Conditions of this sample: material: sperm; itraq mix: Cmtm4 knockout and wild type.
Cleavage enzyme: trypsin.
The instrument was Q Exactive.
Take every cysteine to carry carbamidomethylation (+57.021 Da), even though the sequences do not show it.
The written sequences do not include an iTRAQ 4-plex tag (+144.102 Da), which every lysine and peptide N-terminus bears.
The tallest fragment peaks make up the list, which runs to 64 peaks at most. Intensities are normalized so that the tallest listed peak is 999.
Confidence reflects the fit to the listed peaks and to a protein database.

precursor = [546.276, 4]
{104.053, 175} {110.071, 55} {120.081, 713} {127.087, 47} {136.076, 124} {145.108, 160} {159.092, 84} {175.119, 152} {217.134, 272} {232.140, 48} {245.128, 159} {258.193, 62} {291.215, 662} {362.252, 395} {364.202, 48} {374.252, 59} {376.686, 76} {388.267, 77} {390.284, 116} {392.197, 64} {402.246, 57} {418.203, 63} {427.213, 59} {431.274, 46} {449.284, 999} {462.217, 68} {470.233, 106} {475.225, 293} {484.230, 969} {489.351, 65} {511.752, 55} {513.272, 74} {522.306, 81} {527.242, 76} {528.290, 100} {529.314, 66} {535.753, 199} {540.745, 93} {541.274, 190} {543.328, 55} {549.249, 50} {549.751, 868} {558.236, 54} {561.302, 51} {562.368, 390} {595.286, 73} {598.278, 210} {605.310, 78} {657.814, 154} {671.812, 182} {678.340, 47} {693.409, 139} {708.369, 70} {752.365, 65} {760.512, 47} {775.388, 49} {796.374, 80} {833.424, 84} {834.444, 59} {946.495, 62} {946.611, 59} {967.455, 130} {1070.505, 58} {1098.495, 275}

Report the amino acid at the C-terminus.
That is lysine (K).

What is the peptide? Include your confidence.
VCHPNTNMPFFMISAK
Probability: 0.99

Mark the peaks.
104.05 -> immonium M, 110.07 -> immonium H, 120.08 -> immonium F, 145.11 -> cleaved tag, 217.13 -> int. PF-CO, 245.13 -> int. PF, 291.22 -> y(1), 362.25 -> y(2), 376.69 -> b(5)++, 392.20 -> int. PFF, 418.20 -> b(6)-H2O++, 427.21 -> b(6)++, 431.27 -> y(3)-H2O, 449.28 -> y(3), 475.23 -> b(7)-H2O++, 484.23 -> b(7)++, 513.27 -> a(3), 540.75 -> b(8)-H2O++, 549.75 -> b(8)++, 558.24 -> int. PNTNM, 562.37 -> y(4), 598.28 -> b(9)++, 671.81 -> b(10)++, 693.41 -> y(5), 752.37 -> b(5), 967.46 -> b(7), 1070.51 -> a(8), 1098.50 -> b(8)